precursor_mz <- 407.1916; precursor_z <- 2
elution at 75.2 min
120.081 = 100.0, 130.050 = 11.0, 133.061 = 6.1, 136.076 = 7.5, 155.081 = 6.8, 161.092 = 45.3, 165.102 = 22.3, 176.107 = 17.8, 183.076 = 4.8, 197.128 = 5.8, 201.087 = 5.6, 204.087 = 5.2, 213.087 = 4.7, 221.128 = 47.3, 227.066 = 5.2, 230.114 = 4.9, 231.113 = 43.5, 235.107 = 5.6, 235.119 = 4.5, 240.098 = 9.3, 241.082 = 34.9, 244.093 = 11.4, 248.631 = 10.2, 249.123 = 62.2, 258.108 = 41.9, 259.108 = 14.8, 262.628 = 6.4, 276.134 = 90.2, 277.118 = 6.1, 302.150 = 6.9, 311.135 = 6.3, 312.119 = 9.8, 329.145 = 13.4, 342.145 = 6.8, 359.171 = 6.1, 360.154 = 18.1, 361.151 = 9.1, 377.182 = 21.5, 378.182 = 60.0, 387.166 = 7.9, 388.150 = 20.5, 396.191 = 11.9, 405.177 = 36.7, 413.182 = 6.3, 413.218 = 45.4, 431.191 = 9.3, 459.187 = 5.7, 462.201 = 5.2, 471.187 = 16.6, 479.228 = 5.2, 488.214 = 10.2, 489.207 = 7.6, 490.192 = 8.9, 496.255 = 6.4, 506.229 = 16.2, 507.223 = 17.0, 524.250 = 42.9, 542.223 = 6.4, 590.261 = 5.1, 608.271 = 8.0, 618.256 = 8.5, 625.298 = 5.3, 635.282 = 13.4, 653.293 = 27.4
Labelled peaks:
m/z 120.081: F immonium
m/z 276.134: int. FQ
m/z 249.123: b2
m/z 378.182: b3-H2O
m/z 221.128: a2
m/z 161.092: y2
m/z 231.113: b2-H2O
m/z 524.250: b4
m/z 258.108: int. QE
m/z 405.177: int. FQE
m/z 653.293: b5
m/z 377.182: int. TFQ
m/z 507.223: b4-NH3
m/z 635.282: b5-H2O
m/z 329.145: int. QEA
m/z 396.191: b3
m/z 240.098: int. QE-H2O
m/z 387.166: int. FQE-H2O
m/z 496.255: a4
m/z 311.135: int. QEA-H2O
m/z 359.171: int. TFQ-H2O
m/z 201.087: int. EA
m/z 625.298: a5
m/z 230.114: int. QE-CO
m/z 183.076: int. EA-H2O
Candidate sequences:
1. FTFQEAA	0.85
PTMs: none; Molecular formula: C38H52N8O12; Bond coverage: 4 of 6; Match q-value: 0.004; Protein: Aggrecan core protein (ACAN, P16112); Species: Homo sapiens; Observed mass: 812.369 Da

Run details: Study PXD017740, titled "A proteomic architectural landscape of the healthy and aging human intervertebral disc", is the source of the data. The origin of the sample is Homo sapiens. Sample details: material: intervertebral disc; extract: 4M guanidine hydrochloride extract, tryptic peptides; fraction: high pH reversed-phase fraction 2. Proteolytic enzyme: trypsin. Fragmentation by HCD; spectra measured on Orbitrap Fusion Lumos.